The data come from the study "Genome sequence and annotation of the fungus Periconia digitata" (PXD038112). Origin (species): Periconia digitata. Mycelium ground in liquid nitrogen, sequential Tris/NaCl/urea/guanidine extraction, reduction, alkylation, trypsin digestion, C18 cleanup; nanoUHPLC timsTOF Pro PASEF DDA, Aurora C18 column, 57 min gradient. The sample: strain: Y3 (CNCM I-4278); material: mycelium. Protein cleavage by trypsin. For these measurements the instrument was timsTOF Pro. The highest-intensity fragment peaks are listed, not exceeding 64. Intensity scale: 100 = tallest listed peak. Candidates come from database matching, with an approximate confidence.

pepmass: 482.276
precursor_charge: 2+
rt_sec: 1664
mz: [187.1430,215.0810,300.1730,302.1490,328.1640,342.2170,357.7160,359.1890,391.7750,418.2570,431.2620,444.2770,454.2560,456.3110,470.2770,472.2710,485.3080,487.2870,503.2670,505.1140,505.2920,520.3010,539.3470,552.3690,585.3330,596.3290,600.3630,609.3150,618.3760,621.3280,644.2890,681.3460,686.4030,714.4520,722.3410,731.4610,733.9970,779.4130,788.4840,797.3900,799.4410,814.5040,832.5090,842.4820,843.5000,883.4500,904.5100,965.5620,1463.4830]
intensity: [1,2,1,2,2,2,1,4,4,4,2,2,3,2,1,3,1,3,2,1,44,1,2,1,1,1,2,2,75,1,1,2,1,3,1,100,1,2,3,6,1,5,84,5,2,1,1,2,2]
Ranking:
1) MTLISGLTK (99%)
Modified residues: none | Chemical formula: C42H78N10O13S | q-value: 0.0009 | Stretches of unproven order: S5-K9
Fragment annotation:
m/z 215.0810: b2-H2O
m/z 328.1640: b3-H2O
m/z 487.2870: y5-H2O
m/z 505.2920: y5
m/z 600.3630: y6-H2O
m/z 618.3760: y6
m/z 714.4520: y7-NH3
m/z 731.4610: y7
m/z 799.4410: b8-H2O
m/z 814.5040: y8-H2O
m/z 832.5090: y8